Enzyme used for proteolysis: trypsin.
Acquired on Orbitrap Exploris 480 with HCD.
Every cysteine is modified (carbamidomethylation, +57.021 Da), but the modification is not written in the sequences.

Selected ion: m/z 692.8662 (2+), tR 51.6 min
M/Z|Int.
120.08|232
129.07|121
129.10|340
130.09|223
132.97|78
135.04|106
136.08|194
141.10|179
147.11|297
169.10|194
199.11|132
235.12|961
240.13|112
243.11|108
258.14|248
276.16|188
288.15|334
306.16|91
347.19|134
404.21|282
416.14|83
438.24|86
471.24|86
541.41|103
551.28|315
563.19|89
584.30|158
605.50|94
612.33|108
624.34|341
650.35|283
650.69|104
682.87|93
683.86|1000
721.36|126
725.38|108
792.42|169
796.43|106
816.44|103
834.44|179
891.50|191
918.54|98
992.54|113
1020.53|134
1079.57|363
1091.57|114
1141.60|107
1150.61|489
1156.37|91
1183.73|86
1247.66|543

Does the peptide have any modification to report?
No modifications to list.

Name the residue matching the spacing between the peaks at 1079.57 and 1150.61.
Subtraction gives 71.04, which matches the residue mass of alanine (A) (71.04).

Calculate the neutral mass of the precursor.
Result 1383.718 Da; calc: (m/z − 1.00728) × 2.

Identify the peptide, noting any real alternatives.
HPASTVQIFGAEK (prob. 0.99)

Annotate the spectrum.
ion	m/z
immonium F	120.08
int(GA)	129.07
y1-H2O	129.10
y1-NH3	130.09
int(PA-CO)	141.10
y1	147.11
int(PA)	169.10
b2	235.12
y2-H2O	258.14
y2	276.16
b3-H2O	288.15
b3	306.16
y3	347.19
y4	404.21
y5	551.28
int(PASTVQ)	584.30
y12++	624.34
precursor-H2O++	683.86
b7	721.36
y7	792.42
b8-H2O	816.44
b8	834.44
y8	891.50
y9	992.54
b10-H2O	1020.53
y10	1079.57
b11-H2O	1091.57
y11	1150.61
y12	1247.66

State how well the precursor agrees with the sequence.
From the calculated m/z, 692.8646, an error of +2.3 ppm follows.

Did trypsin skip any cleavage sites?
It has none.

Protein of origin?
Nucleolar protein 58 (LOC113501219, A0A7E5WD37), residues 312 to 324.